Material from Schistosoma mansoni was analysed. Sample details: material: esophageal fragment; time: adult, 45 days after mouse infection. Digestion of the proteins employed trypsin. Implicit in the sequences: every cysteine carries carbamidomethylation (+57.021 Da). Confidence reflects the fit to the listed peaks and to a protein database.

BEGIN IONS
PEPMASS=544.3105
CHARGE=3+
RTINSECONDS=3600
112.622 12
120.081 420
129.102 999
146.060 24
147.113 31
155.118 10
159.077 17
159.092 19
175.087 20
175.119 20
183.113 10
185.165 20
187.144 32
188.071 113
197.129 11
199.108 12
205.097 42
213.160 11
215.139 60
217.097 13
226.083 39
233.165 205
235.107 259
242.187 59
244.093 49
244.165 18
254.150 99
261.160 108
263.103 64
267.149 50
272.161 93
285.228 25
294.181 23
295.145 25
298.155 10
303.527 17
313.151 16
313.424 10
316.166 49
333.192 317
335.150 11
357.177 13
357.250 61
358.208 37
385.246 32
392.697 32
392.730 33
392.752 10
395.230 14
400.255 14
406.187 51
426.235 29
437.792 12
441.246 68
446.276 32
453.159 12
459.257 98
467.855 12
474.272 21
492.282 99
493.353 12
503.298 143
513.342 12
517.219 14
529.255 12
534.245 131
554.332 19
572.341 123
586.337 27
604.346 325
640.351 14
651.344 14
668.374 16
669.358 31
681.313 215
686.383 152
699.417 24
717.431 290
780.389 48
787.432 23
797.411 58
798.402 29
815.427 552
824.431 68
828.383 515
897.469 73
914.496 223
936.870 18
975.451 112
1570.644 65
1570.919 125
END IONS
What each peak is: 205.097 = y1 +W; 333.192 = y2 +K; 446.276 = y3 +I; 503.298 = y4 +G; 604.346 = y5 +T; 717.431 = y6 +I; 358.208 = b4; 459.257 = b5 +T; 572.341 = b6 +L; 686.383 = b7 +N; 815.427 = b8 +E; 914.496 = b9 +V; 316.166 = y2-NH3; 586.337 = y5-H2O; 699.417 = y6-H2O; 199.108 = b2-NH3; 441.246 = b5-H2O; 554.332 = b6-H2O; 668.374 = b7-H2O; 669.358 = b7-NH3; 797.411 = b8-H2O; 798.402 = b8-NH3; 897.469 = b9-NH3; 787.432 = a8; 254.150 = int. ITG-H2O; 272.161 = int. ITG; 357.177 = int. LNE; 385.246 = int. ITGI; 400.255 = int. TGIK; 159.092 = W immonium
Leading candidate: KSAATLNEVITGIKW
Estimated confidence: 0.99
Mods: none
Calculated monoisotopic mass: 1629.9090 Da
Bond coverage: 11 of 14
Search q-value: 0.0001
Protein: L-lactate dehydrogenase (G4VQZ5)
Organism: Schistosoma mansoni
Residues the ladder does not order: K1-A4